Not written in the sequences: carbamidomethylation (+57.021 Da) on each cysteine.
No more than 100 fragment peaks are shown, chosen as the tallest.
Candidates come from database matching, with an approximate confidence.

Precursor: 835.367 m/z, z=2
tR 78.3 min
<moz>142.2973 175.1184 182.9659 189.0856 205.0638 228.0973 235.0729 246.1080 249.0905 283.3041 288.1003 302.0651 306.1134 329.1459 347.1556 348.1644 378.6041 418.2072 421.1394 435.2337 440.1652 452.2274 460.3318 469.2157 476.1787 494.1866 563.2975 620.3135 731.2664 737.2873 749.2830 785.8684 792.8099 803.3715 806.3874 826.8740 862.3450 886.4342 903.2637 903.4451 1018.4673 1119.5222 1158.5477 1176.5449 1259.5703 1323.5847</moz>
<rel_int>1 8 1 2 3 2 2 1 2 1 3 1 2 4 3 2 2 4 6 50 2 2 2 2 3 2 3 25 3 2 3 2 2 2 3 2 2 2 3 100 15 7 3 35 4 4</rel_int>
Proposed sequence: STGTM[Oxidation]GTDPWGQPYR
How sure: confident
Close rivals: none
Modifications: oxidation on M5
Chemical formula: C71H104N20O25S
Theoretical neutral mass: 1668.7202 Da
Bonds covered: 12 of 14
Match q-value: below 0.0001
Protein match: Uncharacterized protein (B9G79_17200, A0A1Z3NCK9)
Residues: 94-108
Fragment annotation:
- y7, 903.4451
- y3, 435.2337
- y10, 1176.5449
- y5, 620.3135
- y8, 1018.4673
- y1, 175.1184
- y9, 1119.5222
- internal-M[Oxidation]GTD, 421.1394
- b4-H2O, 329.1459
- y11, 1323.5847
- y3-NH3, 418.2072
- y11-CH4SO, 1259.5703
- y10-H2O, 1158.5477
- y4, 563.2975
- y6, 806.3874
- internal-M[Oxidation]G, 205.0638
- b8-H2O, 749.2830
- internal-GTM[Oxidation]-H2O, 288.1003
- b4, 347.1556
- b5-H2O, 476.1787
- b3-H2O, 228.0973
- precursor-CH4SO^2+, 803.3715
- y7-NH3, 886.4342
- internal-PWGQ, 469.2157
- b2, 189.0856
- internal-GTM[Oxidation], 306.1134
- y7^2+, 452.2274
- b5, 494.1866
- internal-TM[Oxidation], 249.0905
- b3, 246.1080

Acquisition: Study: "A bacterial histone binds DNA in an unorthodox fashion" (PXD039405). Experimental condition: organism: Bdellovibrio bacteriovorus; material: cells; extract: whole cell extract; method: Q Exactive, HCD, 120 min gradient. The protease here was trypsin. How were the ions fragmented? By HCD.